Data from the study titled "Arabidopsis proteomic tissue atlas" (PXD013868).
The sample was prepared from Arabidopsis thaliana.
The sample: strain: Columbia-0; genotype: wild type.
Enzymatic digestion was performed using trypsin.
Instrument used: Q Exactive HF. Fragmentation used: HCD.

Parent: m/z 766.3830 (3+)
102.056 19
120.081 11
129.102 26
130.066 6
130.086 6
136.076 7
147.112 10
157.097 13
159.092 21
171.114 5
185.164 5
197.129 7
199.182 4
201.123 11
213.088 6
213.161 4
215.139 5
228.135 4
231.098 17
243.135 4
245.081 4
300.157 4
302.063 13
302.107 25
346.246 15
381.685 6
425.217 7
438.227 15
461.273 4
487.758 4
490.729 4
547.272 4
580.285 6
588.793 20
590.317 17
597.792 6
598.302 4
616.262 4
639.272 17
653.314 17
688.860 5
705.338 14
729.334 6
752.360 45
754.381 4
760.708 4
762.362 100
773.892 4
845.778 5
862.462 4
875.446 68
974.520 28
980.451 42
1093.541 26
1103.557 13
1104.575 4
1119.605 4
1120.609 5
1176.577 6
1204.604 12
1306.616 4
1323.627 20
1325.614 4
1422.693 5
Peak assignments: 102.056 (imm E) | 129.102 (a1) | 130.086 (y1-17) | 147.112 (y1) | 157.097 (b1) | 171.114 (internal LG) | 185.164 (internal VL-28) | 197.129 (internal LT-18) | 201.123 (y2-17) | 213.088 (internal TE-18) | 213.161 (internal VL) | 215.139 (internal LT) | 231.098 (internal TE) | 346.246 (y3) | 381.685 (y7^2) | 438.227 (y8^2) | 461.273 (y4) | 487.758 (y9^2) | 490.729 (b8^2) | 547.272 (b9^2) | 588.793 (b10-18^2) | 590.317 (y5) | 597.792 (b10^2) | 639.272 (b5) | 653.314 (b11-18^2) | 705.338 (y6) | 752.360 (b6) | 760.708 (precursor-17^3) | 762.362 (y7) | 875.446 (y8) | 974.520 (y9) | 980.451 (b8) | 1093.541 (b9) | 1103.557 (y10) | 1176.577 (b10-18) | 1204.604 (y11) | 1323.627 (b11) | 1422.693 (b12)
Best hit: [Carbamyl]-LTEDHIPMLTEVLGDEDKAK
ID confidence: outside chance
Measured neutral mass: 2296.127 Da